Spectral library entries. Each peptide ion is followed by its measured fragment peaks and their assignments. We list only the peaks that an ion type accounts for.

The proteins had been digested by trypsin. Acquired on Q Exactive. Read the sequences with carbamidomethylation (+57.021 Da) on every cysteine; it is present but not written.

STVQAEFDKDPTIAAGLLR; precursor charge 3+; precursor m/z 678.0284
* "175.118","1" (y1)
* "189.086","1" (b2)
* "228.133","2" (internal VQ)
* "270.145","3" (b3-18)
* "329.146","1" (internal QAE)
* "458.307","11" (y4)
* "463.184","1" (internal AEFD)
* "506.223","2" (internal FDKD)
* "529.345","22" (y5)
* "577.845","4" (y11(2+))
* "600.382","56" (y6)
* "616.298","2" (b6)
* "651.300","2" (b12-18(2+))
* "713.466","26" (y7)
* "773.408","6" (y14(2+))
* "808.936","10" (y15(2+))
* "814.509","20" (y8)
* "864.452","20" (y16-17(2+))
* "893.554","22" (y9-18)
* "911.567","100" (y9)
* "1026.598","36" (y10)
* "1121.504","42" (b10)
* "1301.595","16" (b12-18)
Match confidence: firm

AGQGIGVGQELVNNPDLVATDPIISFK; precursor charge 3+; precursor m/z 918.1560
* "213.086","2" (internal PD)
* "314.144","2" (b4)
* "326.170","3" (internal PDL)
* "381.210","7" (y3)
* "399.232","1" (a5)
* "427.227","2" (b5)
* "494.296","5" (y4)
* "565.306","7" (b7-18)
* "583.321","3" (b7)
* "704.430","46" (y6)
* "819.457","4" (y7)
* "897.447","7" (b10)
* "920.508","31" (y8)
* "991.538","100" (y9)
* "1010.526","14" (b11)
* "1090.608","51" (y10)
* "1109.596","11" (b12)
* "1203.688","20" (y11)
* "1320.670","7" (b14-17)
* "1337.667","22" (b14)
* "1415.775","33" (y13)
Match confidence: firm

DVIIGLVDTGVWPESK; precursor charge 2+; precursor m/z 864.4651
* "187.107","3" (a2)
* "215.102","6" (b2)
* "234.142","2" (y2)
* "328.186","11" (b3)
* "385.207","3" (internal GLVD)
* "442.228","4" (y4-18)
* "460.237","39" (y4)
* "498.292","7" (b5)
* "646.319","22" (y5)
* "903.446","19" (y8)
* "1018.489","16" (y9)
* "1117.556","71" (y10)
* "1287.654","100" (y12)
Match confidence: firm